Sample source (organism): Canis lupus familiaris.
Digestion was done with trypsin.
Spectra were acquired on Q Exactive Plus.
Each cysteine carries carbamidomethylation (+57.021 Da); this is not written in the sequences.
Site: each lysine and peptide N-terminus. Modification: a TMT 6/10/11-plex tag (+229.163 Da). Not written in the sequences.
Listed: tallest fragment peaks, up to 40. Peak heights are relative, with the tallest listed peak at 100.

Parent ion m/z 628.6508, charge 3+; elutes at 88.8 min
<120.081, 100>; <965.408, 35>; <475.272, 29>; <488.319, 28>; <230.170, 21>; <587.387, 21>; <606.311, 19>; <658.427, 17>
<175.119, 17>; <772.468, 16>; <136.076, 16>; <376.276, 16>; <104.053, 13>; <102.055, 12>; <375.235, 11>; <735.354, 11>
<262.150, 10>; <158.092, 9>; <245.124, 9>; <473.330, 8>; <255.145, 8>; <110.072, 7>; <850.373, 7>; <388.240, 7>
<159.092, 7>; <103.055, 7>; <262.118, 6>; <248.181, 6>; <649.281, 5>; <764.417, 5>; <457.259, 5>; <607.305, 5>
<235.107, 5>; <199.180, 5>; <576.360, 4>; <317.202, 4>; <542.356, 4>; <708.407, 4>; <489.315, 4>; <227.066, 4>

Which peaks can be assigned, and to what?
y1 175.119; y2 262.150; y3 375.235; y4 488.319; y5 587.387; y6 658.427; y7 772.468; b1 317.202; b2 388.240; b3 475.272; b4 606.311; b5 735.354; b6 850.373; b7 965.408; y1-NH3 158.092; y2-NH3 245.124; b3-H2O 457.259; internal FN 262.118; imm(E) 102.055; imm(M) 104.053; imm(F) 120.081; cleaved tag 230.170

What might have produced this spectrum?
- SASMEDDFNAVLLSR [0.99]

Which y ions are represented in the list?
y1, y2, y3, y4, y5, y6 and y7.

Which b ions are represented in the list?
b1, b2, b3, b4, b5, b6 and b7.